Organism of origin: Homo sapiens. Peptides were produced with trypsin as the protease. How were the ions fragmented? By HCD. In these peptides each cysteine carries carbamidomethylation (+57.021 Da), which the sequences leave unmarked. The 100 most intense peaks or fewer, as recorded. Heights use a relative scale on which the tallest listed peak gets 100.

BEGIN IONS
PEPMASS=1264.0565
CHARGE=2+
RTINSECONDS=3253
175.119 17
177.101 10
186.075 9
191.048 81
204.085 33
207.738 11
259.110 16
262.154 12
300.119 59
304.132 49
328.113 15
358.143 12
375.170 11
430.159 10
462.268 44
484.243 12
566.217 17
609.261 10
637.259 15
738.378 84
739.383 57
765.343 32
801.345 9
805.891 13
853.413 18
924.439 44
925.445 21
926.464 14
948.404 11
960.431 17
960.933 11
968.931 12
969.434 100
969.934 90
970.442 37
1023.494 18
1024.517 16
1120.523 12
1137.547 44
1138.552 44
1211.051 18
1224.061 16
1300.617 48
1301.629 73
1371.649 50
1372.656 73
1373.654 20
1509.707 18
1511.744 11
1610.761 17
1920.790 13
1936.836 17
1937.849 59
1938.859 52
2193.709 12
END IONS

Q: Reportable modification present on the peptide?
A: Yes. Modification entry: carbamylation on the N-terminus and oxidation on M1.

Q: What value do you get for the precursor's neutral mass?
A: 2526.098 Da, i.e. (m/z − 1.00728) × 2.

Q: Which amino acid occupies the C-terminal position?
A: Arginine (R).

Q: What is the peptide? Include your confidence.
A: [Carbamyl]-M[Oxidation]IATDPDDTHAYNVADFESLSR
Assignment confidence: 99%

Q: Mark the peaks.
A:
mz,ion
738.378,y(6)
191.048,b(1)
1372.656,y(12) isotope
1301.629,y(11) isotope
739.383,y(6) isotope
1371.649,y(12)
304.132,b(2)
1300.617,y(11)
1137.547,y(10)
1138.552,y(10) isotope
924.439,y(8)
462.268,y(4)
925.445,y(8) isotope
1373.654,y(12) 2nd isotope
853.413,y(7)
1023.494,y(9)
960.431,y(17)-NH3 2+
175.119,y(1)
1936.836,b(17)
566.217,internal PDDTH
328.113,internal DPD
637.259,internal PDDTHA
968.931,y(17) 2+
1120.523,y(10)-NH3
262.154,y(2)
375.170,b(3)
960.933,y(17)-NH3 2+ isotope

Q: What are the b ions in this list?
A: b1, b2, b3 and b17.

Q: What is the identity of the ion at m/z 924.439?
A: That peak, m/z 924.439, is y(8): the last 8 residues (ADFESLSR), charge 1+.

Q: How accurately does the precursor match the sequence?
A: From the calculated m/z, 1264.0557, an error of +0.6 ppm follows.